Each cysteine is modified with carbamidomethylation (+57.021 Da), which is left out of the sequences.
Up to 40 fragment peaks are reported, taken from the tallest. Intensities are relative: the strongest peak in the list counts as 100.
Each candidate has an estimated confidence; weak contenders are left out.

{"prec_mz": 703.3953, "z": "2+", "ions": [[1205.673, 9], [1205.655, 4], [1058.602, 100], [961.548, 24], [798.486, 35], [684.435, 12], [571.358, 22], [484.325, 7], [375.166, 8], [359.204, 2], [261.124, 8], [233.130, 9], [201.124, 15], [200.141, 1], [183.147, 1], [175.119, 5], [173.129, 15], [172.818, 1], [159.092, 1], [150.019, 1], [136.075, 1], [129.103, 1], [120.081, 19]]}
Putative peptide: SLFPYNISPVLR
Posterior probability: 0.99
Runners-up: none close
Mods: none; Elemental formula: C67H104N16O17; Explained intensity: 96%; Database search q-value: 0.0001; Stretches of unproven order: S1-L2, P9-L11
Labelled peaks:
y1	175.119
y4	484.325
y5	571.358
y6	684.435
y7	798.486
y8	961.548
y9	1058.602
y10	1205.673
b2	201.124
a2	173.129
int. PY-CO	233.130
int. PY	261.124
int. PYN	375.166
imm. F	120.081
imm. Y	136.075

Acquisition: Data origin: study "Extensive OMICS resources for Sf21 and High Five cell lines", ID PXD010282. The study's record names Spodoptera frugiperda and Trichoplusia ni. Conditions of this sample: strain: High Five; material: cells; extract: tryptic peptides, high pH reversed-phase prefractionated; method: MaxQuant Andromeda peak list, HCD FTMS. Digestion of the proteins employed trypsin. Charge deconvolution was applied to those fragments whose charge was readable.